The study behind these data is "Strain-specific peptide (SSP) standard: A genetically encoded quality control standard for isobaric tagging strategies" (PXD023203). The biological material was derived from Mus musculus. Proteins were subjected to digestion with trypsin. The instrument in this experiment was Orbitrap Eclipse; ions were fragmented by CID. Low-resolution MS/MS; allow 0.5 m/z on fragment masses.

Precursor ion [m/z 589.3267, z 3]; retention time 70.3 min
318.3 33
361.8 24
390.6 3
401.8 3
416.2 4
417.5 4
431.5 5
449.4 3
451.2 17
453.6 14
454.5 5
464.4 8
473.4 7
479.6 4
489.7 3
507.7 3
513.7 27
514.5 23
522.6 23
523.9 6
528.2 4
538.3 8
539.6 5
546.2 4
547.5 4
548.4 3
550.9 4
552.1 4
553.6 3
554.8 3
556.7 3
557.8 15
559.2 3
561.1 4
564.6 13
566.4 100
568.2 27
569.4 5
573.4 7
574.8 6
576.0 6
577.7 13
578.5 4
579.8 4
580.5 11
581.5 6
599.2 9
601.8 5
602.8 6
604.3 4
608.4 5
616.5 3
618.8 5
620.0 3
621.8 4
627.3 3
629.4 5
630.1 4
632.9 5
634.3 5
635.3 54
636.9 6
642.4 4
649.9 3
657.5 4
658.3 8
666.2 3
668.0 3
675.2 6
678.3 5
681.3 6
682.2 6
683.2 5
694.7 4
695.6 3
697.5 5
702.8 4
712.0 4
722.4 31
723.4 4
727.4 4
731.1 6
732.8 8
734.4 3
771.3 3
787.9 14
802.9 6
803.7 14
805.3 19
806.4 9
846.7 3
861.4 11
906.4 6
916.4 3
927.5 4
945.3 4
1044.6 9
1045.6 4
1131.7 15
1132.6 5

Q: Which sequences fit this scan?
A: [TMTpro]-STSFMSVSPSK[TMTpro]
How sure: 0.99

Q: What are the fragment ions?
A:
ion	m/z
y3++	318.3
y4++	361.8
y1+	451.2
b7-H2O++	513.7
b7++	522.6
y2+	538.3
b8++	566.4
b3+	580.5
b3+ isotope	581.5
y3+	635.3
b10++	658.3
y4+	722.4
y4+ isotope	723.4
b4+	727.4
b7+	1044.6
b7+ isotope	1045.6
b8+	1131.7
b8+ isotope	1132.6

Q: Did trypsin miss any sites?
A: No missed sites.

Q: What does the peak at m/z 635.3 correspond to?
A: It is y3+ at m/z 635.3: the last 3 residues (PSK), charge 1+.